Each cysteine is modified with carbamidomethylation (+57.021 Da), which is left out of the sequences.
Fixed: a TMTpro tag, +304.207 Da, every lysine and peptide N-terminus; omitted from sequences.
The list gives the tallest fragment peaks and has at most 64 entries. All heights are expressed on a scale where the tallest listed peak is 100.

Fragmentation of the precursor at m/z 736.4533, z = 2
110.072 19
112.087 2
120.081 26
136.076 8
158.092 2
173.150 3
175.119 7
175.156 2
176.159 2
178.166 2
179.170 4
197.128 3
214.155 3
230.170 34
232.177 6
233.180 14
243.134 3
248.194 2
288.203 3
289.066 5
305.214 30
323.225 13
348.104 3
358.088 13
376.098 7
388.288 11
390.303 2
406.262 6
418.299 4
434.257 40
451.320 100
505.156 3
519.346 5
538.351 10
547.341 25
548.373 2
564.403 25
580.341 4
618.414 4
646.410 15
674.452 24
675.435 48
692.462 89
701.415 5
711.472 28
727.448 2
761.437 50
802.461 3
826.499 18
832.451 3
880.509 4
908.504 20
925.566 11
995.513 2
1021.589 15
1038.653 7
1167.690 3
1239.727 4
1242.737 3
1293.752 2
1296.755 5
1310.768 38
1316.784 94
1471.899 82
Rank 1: EIVDFLK
Conf.: firm, 99%
Lower-ranked matches: -
Formula: C57[13C]14H116N10[15N]4O18
Calculated monoisotopic mass: 1470.8943 Da
Precursor error: -1.5 ppm
Backbone bonds with an ion: 6 of 6
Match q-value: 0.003
Protein match: Complex I intermediate-associated protein 30, mitochondrial (NDUFAF1, A0A9F5IJA3)
Taxon: Python bivittatus
Neutral mass: 1470.892 Da
Residues the ladder does not order: none
Assignments:
451.320  y1+
1471.899  prec+
761.437  b4+
434.257  b1+
305.214  intact tag
711.472  y3+
120.081  imm F
547.341  b2+
564.403  y2+
908.504  b5+
826.499  y4+
1021.589  b6+
646.410  b3+
925.566  y5+
1038.653  y6+
406.262  a1+
519.346  a2+
880.509  a5+
618.414  a3+
727.448  prec-H2O++

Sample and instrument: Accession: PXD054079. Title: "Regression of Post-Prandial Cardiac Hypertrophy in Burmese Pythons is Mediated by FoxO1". The sample under study is from Python bivittatus. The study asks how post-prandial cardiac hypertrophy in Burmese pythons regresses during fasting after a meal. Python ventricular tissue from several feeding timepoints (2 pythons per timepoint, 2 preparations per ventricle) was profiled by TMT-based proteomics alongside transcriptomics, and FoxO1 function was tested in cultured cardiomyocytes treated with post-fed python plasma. Experimental condition: material: heart ventricle tissue; mixed: pooled feeding timepoints (TMT multiplex). The peptides result from digestion with trypsin. Tandem mass spectra were obtained on Q Exactive HF-X. Charge deconvolution was applied to those fragments whose charge was readable.